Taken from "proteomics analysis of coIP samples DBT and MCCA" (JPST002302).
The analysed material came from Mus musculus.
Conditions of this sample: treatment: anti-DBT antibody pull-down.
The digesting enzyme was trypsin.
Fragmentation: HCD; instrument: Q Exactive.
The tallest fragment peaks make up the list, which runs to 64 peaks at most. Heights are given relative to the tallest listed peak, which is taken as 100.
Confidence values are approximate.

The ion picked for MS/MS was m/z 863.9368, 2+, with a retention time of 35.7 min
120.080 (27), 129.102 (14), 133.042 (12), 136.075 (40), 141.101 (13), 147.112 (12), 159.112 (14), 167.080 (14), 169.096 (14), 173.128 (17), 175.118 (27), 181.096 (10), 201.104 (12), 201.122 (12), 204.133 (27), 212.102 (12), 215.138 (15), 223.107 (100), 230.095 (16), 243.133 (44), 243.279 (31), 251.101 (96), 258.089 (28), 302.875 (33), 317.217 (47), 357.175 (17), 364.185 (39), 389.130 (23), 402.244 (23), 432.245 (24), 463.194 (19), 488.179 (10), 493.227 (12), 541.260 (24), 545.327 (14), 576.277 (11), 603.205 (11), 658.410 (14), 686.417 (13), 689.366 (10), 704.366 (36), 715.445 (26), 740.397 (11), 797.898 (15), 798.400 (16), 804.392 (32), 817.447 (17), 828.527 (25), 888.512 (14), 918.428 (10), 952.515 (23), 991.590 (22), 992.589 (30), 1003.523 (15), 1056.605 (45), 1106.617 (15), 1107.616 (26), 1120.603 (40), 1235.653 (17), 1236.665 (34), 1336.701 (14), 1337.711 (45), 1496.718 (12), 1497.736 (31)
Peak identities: y1 at 204.133 | y2 at 317.217 | y3 at 432.245 | y4 at 545.327 | y5 at 658.410 | y7 at 952.515 | y9 at 1120.603 | b2 at 251.101 | b3 at 364.185 | b4 at 493.227 | y7-CH4SO at 888.512 | y9-CH4SO at 1056.605 | a2 at 223.107 | int. LEN at 357.175 | int. PAFM[+15.9949]LL at 689.366 | imm. F at 120.080 | imm. Y at 136.075
Possible sequences:
- SYLENPAFM[+15.9949]LLDLK[+57.0215] (fair)